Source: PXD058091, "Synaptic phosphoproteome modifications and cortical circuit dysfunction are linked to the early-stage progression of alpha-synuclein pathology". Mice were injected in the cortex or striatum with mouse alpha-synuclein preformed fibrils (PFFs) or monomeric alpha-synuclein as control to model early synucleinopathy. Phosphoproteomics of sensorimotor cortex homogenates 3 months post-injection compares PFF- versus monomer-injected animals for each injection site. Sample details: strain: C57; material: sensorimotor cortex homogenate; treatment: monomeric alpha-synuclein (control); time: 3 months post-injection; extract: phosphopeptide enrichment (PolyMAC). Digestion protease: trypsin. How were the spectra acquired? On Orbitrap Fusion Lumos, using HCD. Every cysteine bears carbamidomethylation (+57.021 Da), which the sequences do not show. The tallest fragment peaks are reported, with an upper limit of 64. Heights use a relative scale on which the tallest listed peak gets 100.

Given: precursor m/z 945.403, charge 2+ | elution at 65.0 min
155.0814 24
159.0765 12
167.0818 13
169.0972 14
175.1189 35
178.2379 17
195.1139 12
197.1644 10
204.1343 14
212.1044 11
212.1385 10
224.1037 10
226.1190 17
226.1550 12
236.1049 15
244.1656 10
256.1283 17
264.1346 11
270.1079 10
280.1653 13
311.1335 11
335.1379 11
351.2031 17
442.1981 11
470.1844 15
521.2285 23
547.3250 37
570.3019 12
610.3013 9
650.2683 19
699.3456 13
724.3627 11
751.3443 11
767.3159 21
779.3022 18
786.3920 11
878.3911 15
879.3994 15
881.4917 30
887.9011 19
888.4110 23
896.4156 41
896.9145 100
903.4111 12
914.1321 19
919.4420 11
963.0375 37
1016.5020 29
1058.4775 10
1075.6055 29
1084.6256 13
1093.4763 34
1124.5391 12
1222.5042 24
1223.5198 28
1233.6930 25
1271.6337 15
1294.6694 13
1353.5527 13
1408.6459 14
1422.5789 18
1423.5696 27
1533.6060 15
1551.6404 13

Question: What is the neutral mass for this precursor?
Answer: 1888.791 Da; that is (m/z − 1.00728) times 2.

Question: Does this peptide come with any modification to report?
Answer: Yes, this peptide has phosphorylation on S4.

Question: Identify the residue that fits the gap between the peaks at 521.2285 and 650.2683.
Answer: The residue mass of glutamate (E) is 129.0426, which matches the gap of 129.0398.

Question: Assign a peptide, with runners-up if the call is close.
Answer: KLQS(+79.97)MESQVEEWCR
Certainty: 0.99
Other possibilities: none found

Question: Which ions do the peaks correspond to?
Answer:
175.1189: y1
521.2285: y3
650.2683: y4
779.3022: y5
878.3911: y6
1093.4763: y8
1222.5042: y9
1353.5527: y10
1422.5789: y11-98
570.3019: b5-98
699.3456: b6-98
786.3920: b7-98
1223.5198: b10-17
896.4156: p-98^2
879.3994: y6+i

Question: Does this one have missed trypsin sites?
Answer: The count is 1, after K1.

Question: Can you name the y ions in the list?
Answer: y1, y3, y4, y5, y6, y8, y9 and y10.